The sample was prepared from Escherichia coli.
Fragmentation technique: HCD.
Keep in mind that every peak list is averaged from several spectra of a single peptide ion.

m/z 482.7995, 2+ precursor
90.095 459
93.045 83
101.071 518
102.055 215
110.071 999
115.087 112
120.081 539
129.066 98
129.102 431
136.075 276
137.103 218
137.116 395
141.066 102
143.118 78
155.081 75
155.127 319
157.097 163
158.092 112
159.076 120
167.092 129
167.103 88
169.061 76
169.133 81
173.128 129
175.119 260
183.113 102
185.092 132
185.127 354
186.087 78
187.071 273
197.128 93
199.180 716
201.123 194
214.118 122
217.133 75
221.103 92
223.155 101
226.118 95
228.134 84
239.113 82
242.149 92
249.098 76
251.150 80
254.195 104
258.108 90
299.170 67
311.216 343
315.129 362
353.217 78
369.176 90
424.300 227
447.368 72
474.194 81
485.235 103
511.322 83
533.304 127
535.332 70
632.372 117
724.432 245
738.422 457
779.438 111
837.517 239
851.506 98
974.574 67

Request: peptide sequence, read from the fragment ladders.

At charge 2+, a precursor m/z of 482.7995 gives a neutral mass of 963.584 Da.

y ladder, starting at 19.018 for water plus a proton, read from the C-terminus:
y1 155.127: +136.109 = K(+8.01)
y2 254.195: +99.068 = V
y3 311.216: +57.021 = G
y4 424.300: +113.084 = L/I
y ion 738.422: +314.122 = possibly Q + W
y ion 851.506: +113.084 = L/I
The whole peptide (MH+) lies 113.09 above the last y ion, matching L/I

These steps get as far as LL[gap 314.122]LGVK[Label:13C(6)15N(2)], leaving the gaps open. Read L as L or I.

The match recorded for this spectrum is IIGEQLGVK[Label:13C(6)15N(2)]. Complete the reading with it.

The gap of 314.122 is GEQ, calculated 314.123.
Calculated mass 963.584 Da; observed 963.584 Da.

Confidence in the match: near certain, 99%
Explained peaks: {"imm(Q)": 101.07, "imm(E)": 102.06, "y1-H2O": 137.12, "y1": 155.13, "a2": 199.18, "y2": 254.20, "y3": 311.22, "y4": 424.30, "y5-NH3": 535.33, "y7": 738.42, "y8": 851.51}